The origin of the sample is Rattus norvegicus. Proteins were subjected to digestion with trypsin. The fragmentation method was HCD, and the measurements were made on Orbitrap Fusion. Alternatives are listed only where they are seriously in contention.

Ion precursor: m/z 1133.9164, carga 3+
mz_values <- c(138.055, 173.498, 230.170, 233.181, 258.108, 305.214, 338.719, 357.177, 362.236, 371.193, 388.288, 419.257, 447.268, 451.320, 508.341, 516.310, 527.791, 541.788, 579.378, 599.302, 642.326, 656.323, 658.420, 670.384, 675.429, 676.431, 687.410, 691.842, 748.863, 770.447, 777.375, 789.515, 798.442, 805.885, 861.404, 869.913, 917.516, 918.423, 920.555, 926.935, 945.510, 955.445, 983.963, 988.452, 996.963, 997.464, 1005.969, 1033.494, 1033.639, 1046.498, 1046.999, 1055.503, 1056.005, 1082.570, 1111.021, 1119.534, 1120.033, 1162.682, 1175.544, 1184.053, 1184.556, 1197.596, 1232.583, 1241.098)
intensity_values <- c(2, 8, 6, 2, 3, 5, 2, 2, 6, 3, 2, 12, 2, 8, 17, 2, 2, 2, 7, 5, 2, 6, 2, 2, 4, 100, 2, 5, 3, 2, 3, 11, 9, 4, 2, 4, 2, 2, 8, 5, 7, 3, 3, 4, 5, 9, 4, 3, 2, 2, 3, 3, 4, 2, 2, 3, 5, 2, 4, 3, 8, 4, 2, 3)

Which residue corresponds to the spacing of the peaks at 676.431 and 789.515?
Subtraction gives 113.084, which matches the residue mass of leucine or isoleucine (L/I) (113.084).

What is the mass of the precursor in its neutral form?
3398.727 Da, the result of (m/z minus 1.00728) times 3.

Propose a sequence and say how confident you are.
[TMTpro]-GGPPGQFHDNANGGQNGTVQEIMIPAGK[TMTpro] [high]

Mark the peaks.
internal-QE 258.108, cleaved tag 305.214, y4++ 338.719, internal-VQE 357.177, b1 362.236, internal-QEI 371.193, b2 419.257, y1 451.320, y2 508.341, b3 516.310, b8++ 541.788, y3 579.378, b9++ 599.302, b10++ 656.323, y4-H2O 658.420, b5 670.384, y4 676.431, b11++ 691.842, b12++ 748.863, a6 770.447, b13++ 777.375, y5 789.515, b6 798.442, b14++ 805.885, b15-NH3++ 861.404, b15++ 869.913, a7 917.516, b16-NH3++ 918.423, y6 920.555, b16++ 926.935, b7 945.510, b17++ 955.445, b18-H2O++ 996.963, b18-NH3++ 997.464, b18++ 1005.969, y7 1033.639, b19-H2O++ 1046.498, b19-NH3++ 1046.999, b19++ 1055.503, b19++ M+1 1056.005, b8 1082.570, b20-NH3++ 1111.021, b20++ 1119.534, b20++ M+1 1120.033, y8 1162.682, b21-NH3++ 1175.544, b21++ 1184.053, b21++ M+1 1184.556, b9 1197.596

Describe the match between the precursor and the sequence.
Error -0.4 ppm vs. calculated m/z 1133.9168.

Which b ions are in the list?
b1, b2, b3, b5, b6, b7, b8, b9, b10, b11, b12, b13, b14, b15, b16, b17, b18, b19, b20 and b21.

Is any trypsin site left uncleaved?
No.

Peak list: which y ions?
y1, y2, y3, y4, y5, y6, y7 and y8.